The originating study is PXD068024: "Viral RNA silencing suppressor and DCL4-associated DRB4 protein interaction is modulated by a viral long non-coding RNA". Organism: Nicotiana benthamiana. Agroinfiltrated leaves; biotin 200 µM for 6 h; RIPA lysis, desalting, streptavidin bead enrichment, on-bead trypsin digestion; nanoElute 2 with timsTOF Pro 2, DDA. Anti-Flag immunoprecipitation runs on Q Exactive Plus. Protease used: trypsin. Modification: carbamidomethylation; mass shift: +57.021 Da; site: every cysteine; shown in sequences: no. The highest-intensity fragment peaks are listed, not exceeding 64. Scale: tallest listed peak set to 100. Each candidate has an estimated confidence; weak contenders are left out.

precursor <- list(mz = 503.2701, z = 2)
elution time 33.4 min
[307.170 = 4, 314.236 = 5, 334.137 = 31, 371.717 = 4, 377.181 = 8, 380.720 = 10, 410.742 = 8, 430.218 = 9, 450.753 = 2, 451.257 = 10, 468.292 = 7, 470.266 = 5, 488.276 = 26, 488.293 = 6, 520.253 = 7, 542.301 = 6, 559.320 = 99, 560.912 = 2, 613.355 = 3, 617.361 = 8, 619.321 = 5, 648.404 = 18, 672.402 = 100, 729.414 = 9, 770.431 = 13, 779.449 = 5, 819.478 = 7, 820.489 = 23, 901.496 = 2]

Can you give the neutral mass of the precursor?
1004.526 Da, which is the difference m/z − 1.00728 multiplied by 2.

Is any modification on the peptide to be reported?
Nope.

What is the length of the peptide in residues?
It contains 9 residues.

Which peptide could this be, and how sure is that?
#1 DAFLAELAR | firm, 99%

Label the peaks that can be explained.
mz,ion
488.276,y4
559.320,y5
672.402,y6
819.478,y7
334.137,b3
470.266,y4-H2O
542.301,y5-NH3

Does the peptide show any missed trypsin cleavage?
No missed cleavages.

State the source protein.
Uncharacterized protein LOC107764486 (LOC107764486, A0AC58TV71, Nicotiana tabacum), residues 974 to 982.

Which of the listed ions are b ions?
b3.

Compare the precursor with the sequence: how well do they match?
theoretical_mz=503.2718; error=-3.4 ppm.